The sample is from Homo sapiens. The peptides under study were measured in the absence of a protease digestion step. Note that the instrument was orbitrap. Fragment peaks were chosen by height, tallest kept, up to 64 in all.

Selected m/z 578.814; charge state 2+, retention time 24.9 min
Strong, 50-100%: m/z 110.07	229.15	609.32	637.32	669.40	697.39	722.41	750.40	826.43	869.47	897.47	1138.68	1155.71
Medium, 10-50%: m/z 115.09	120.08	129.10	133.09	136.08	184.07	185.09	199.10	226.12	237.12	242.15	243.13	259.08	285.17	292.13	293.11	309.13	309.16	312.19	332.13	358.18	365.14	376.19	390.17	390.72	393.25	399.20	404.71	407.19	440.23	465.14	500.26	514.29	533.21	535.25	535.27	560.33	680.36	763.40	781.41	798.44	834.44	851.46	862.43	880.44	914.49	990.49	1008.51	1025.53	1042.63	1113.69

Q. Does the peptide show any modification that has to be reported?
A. No modifications to list.

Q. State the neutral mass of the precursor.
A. (m/z − 1.00728) × 2 = 1155.613 Da.

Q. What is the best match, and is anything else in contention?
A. QRKFHEAQL
Conf.: almost certain, 99%

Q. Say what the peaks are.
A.
110.07 → Imm-H
120.08 → Imm-F
242.15 → y(2)-H2O
243.13 → y(2)-NH3
285.17 → b(2)
404.71 → b(6)-H2O 2+
440.23 → b(7)-H2O 2+
560.33 → b(4)
669.40 → a(5)
680.36 → b(5)-NH3
697.39 → b(5)
798.44 → a(6)
826.43 → b(6)
869.47 → a(7)
880.44 → b(7)-NH3
897.47 → b(7)
1008.51 → b(8)-NH3
1025.53 → b(8)

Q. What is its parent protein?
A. Nuclear pore complex protein Nup155 (NUP155, O75694), residues 764 to 772.